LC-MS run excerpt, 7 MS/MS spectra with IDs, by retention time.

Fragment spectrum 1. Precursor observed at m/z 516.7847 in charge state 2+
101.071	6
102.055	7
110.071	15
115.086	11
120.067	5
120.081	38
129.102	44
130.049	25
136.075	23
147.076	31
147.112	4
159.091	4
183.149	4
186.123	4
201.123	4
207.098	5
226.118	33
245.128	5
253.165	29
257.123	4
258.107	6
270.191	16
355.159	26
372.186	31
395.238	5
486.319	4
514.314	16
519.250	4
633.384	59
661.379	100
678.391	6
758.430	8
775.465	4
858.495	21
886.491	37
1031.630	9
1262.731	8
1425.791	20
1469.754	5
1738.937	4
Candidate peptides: {"IRPFFPQQ": "95%"}
PTMs: none
Monoisotopic mass: 1031.5553 Da
Ion assignments: 101.071 immonium Q, 120.081 immonium F, 130.049 y1-NH3, 147.076 y1, 226.118 internal PQ, 245.128 internal PF, 253.165 b2-NH3, 257.123 y2-H2O, 258.107 y2-NH3, 270.191 b2, 355.159 y3-NH3, 372.186 y3, 486.319 a4, 514.314 b4, 519.250 y4, 633.384 a5, 661.379 b5, 758.430 b6, 858.495 a7, 886.491 b7

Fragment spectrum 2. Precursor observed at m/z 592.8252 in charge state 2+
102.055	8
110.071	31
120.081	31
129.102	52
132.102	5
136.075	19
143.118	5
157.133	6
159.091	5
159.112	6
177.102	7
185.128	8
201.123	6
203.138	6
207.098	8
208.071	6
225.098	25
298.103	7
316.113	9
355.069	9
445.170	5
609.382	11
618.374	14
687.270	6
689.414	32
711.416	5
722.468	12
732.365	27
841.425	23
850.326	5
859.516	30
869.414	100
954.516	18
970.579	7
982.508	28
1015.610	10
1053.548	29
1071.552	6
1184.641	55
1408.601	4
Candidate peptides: {"[+42.0106]-GDTFIRHIAL": "99%"}
PTMs: acetylation on the N-terminus
Monoisotopic mass: 1183.6350 Da
Ion assignments: 110.071 immonium H, 120.081 immonium F, 132.102 y1, 185.128 y2-H2O, 203.138 y2, 298.103 b3-H2O, 316.113 b3, 445.170 b4-H2O, 609.382 y5, 722.468 y6, 732.365 b6, 954.516 a8, 970.579 y8, 982.508 b8, 1053.548 b9, 1184.641 prec

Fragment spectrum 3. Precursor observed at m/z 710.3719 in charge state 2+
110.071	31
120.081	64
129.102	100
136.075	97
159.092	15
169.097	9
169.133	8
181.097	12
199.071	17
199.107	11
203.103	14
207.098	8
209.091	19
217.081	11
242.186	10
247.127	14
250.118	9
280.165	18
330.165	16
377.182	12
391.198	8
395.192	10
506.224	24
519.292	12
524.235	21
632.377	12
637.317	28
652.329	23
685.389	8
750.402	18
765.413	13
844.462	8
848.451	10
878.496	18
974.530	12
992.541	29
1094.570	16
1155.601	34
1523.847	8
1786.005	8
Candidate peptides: {"EPVSELLKNYLD": "99%"}
PTMs: none
Monoisotopic mass: 1418.7293 Da
Ion assignments: 136.075 immonium Y, 199.071 internal SE-H2O, 199.107 a2, 209.091 b2-H2O, 217.081 internal SE, 242.186 internal LK, 247.127 y2, 330.165 internal SEL, 391.198 internal NYL, 395.192 b4-H2O, 506.224 y4-H2O, 519.292 internal LKNY, 524.235 y4, 637.317 b6-H2O, 652.329 y5, 750.402 b7-H2O, 765.413 y6, 878.496 y7, 992.541 b9-H2O, 1094.570 y9, 1155.601 b10-H2O

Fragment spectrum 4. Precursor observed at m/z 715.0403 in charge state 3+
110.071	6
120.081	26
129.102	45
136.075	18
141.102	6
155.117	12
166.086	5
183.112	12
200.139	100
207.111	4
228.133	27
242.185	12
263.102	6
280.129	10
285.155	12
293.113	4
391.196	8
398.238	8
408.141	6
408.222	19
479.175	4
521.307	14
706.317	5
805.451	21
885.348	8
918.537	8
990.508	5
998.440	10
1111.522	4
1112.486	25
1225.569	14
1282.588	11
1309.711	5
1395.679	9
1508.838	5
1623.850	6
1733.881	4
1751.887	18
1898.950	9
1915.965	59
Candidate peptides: {"NIYEDAKYDIIGNILKNF": "99%"}
PTMs: none
Monoisotopic mass: 2142.0997 Da
Ion assignments: 120.081 immonium F, 136.075 immonium Y, 166.086 y1, 200.139 a2, 228.133 b2, 242.185 internal LK, 263.102 y2-NH3, 280.129 y2, 285.155 internal IGN, 293.113 internal YE, 391.196 b3, 398.238 internal IIGN, 408.141 internal YED, 408.222 y3, 479.175 internal YEDA, 521.307 y4, 805.451 y7, 918.537 y8, 1112.486 b9, 1225.569 b10, 1309.711 y11, 1395.679 b12, 1508.838 y13, 1898.950 y16-NH3, 1915.965 y16

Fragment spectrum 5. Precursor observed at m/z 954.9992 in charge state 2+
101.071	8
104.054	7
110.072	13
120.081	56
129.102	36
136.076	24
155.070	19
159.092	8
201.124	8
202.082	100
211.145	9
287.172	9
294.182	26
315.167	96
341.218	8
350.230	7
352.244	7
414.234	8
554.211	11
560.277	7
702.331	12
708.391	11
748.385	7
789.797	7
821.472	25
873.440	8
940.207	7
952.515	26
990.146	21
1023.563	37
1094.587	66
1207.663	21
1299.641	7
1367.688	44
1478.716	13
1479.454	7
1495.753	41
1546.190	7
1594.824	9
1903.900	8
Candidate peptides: {"SNIVQC[+57.0215]LAAMLDTVVFK": "99%"}
PTMs: carbamidomethylation on C6
Monoisotopic mass: 1907.9849 Da
Ion assignments: 101.071 immonium Q, 104.054 immonium M, 120.081 immonium F, 129.102 y1-H2O, 201.124 internal TV, 202.082 b2, 287.172 a3, 294.182 y2, 315.167 b3, 341.218 internal IVQ, 414.234 b4, 702.331 b6, 708.391 y6, 748.385 y13(2+), 821.472 y7, 952.515 y8, 1023.563 y9, 1094.587 y10, 1207.663 y11, 1367.688 y12, 1478.716 y13-NH3, 1495.753 y13, 1594.824 y14

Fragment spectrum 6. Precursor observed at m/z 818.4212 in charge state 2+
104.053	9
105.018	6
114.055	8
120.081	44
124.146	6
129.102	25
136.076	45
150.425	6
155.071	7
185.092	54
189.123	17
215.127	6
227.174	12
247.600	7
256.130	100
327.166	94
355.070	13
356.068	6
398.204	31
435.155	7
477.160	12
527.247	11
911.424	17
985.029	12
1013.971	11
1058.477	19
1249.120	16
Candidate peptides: {"[+42.0106]-AAAAAEQQQFYLLLG": "99%"}
PTMs: acetylation on the N-terminus
Monoisotopic mass: 1634.8304 Da
Ion assignments: 114.055 b1, 120.081 immonium F, 136.076 immonium Y, 185.092 b2, 189.123 y2, 227.174 internal LL, 256.130 b3, 327.166 b4, 398.204 b5, 527.247 b6, 911.424 b9

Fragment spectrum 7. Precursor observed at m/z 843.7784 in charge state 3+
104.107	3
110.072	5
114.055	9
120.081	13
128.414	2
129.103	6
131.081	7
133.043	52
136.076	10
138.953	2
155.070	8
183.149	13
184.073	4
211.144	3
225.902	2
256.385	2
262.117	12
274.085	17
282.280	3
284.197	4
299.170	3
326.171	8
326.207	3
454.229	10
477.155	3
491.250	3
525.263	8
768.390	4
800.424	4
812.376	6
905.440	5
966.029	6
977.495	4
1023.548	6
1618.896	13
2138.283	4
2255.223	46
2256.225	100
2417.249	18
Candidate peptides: {"[+42.0106]-AC[+57.0215]PLDQAIGLLVAIFHKYSGKEG": "90%"}
PTMs: acetylation on the N-terminus and carbamidomethylation on C2
Monoisotopic mass: 2528.3097 Da
Ion assignments: 110.072 immonium H, 114.055 b1, 120.081 immonium F, 133.043 immonium C(cam), 136.076 immonium Y, 183.149 internal PL-CO, 211.144 internal PL, 274.085 b2, 284.197 internal IGL, 326.171 internal PLD, 454.229 internal PLDQ, 525.263 internal PLDQA, 768.390 y7, 905.440 y8, 966.029 y18(2+), 1023.548 y19(2+), 1618.896 y15, 2256.225 y21

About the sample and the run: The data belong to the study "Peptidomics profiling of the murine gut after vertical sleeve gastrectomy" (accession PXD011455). Sample from Mus musculus. The study asks whether raised plasma GLP-1 and PYY after bariatric surgery come from changes in gut hormone production. Peptides were profiled in stomach, intestinal regions and pancreas of mice after vertical sleeve gastrectomy or sham surgery. Sample conditions: extract: 80% acetonitrile supernatant, HLB solid phase extraction, reduced and alkylated peptides. Which protease was used? None; the peptides were measured undigested. MS/MS acquired on Q Exactive.